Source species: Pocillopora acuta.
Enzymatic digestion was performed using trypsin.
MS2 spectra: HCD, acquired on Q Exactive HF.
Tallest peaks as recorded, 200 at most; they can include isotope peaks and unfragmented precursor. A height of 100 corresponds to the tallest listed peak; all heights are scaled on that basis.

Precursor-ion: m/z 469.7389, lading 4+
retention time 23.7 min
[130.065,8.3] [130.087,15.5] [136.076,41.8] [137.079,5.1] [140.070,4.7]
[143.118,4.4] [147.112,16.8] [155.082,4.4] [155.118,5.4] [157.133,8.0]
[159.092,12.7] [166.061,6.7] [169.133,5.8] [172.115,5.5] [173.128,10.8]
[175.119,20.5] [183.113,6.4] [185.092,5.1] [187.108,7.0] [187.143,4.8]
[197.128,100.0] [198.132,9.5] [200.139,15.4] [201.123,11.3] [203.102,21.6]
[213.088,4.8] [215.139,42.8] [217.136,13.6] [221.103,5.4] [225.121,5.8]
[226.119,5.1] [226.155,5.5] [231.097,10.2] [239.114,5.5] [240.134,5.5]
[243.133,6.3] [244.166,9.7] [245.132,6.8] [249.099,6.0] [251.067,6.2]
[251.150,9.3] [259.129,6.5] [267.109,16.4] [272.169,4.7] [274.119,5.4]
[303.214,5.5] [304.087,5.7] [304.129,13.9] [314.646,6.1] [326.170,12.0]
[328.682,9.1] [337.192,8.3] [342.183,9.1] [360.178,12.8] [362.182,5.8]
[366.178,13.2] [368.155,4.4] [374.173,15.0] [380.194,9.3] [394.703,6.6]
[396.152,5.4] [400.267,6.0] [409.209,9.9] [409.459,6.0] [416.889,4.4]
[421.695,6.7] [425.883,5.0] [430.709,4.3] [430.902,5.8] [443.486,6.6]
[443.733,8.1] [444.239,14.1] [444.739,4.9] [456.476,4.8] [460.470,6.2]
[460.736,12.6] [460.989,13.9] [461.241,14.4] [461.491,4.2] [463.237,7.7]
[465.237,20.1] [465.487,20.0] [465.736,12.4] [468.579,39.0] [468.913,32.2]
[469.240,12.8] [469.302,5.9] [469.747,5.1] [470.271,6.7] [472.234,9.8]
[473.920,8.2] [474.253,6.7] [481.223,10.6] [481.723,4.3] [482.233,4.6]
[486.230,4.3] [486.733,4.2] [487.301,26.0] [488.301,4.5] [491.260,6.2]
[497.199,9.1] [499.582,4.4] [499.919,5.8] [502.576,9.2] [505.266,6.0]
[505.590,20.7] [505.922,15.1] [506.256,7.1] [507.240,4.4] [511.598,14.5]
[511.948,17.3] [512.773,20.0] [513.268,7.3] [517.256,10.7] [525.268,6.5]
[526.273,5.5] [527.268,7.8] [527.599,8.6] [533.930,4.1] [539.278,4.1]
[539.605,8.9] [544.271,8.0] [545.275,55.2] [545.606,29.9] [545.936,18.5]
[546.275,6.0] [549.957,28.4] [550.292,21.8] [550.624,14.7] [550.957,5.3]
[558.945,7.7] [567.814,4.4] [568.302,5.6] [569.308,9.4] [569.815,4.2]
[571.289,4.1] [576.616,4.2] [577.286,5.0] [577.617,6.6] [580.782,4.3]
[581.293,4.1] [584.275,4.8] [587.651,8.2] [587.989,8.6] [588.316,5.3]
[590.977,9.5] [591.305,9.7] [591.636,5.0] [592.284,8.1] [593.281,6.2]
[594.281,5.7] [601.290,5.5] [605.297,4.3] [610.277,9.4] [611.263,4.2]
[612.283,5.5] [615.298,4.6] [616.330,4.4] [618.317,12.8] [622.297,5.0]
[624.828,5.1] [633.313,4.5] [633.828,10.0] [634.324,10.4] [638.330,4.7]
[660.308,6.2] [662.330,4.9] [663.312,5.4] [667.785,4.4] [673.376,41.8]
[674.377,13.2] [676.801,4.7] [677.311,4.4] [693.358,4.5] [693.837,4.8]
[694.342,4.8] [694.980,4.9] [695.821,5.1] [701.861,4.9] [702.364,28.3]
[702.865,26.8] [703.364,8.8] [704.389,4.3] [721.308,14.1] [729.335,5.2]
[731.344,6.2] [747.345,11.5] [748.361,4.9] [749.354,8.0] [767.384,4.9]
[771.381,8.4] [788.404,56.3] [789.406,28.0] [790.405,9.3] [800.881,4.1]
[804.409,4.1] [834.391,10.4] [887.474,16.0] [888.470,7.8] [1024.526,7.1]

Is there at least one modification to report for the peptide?
None.

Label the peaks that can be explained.
y6 (788.40), y13(3+) (545.28), a2 (215.14), y5 (673.38), y13(3+) iso1 (545.61), y11(2+) (702.36), y6 iso1 (789.41), y11(2+) iso1 (702.87), y4 (487.30), int(TE-CO) (203.10), precursor-H2O(4+) (465.24), y8(2+) (512.77), precursor-NH3(4+) (465.49), y13(3+) iso2 (545.94), y1 (147.11), int(EH) (267.11), y7 (887.47), y1-NH3 (130.09), y12(3+) (511.60), y7(2+) (444.24), b6-H2O (721.31), y5 iso1 (674.38), imm. W (159.09), precursor-NH3(4+) iso1 (465.74), b3-H2O (326.17), b7-H2O (834.39), y10(2+) iso1 (634.32), int(TE) (231.10), y10(2+) (633.83), y13(4+) (409.21), y2 (244.17), y9(2+) (569.31), b5 (610.28), int(IH) (251.15), y6 iso2 (790.41), int(HEI) (380.19), y8(3+) (342.18), int(TEHE) (497.20), y5-NH3(2+) (328.68), y11(2+) iso2 (703.36), y6-NH3 (771.38), y5(2+) (337.19), b5-H2O (592.28), int(WSRP) (527.27), y7 iso1 (888.47), y8 (1024.53), y6(2+) (394.70), b14(3+) iso1 (577.62), b2 (243.13), int(EH-H2O) (249.10), y3 (400.27), y13(4+) iso1 (409.46), y13(3+) iso3 (546.28), b2-H2O (225.12), int(HEI-H2O) (362.18), y2-H2O (226.16), int(EH-CO) (239.11), int(WS) (274.12), int(EHE) (396.15), y10-H2O(2+) (624.83), b14(3+) (577.29), y7(2+) iso1 (444.74), int(TE-H2O) (213.09), y11-NH3(2+) iso1 (694.34), y11-NH3(2+) (693.84), y11-H2O(2+) (693.36), y4 iso1 (488.30), int(TEH) (368.16), b8-H2O(2+) (486.23), b8-H2O(2+) iso1 (486.73)

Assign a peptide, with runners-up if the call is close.
EITEHEIHVDWSRPK (confidence 99%)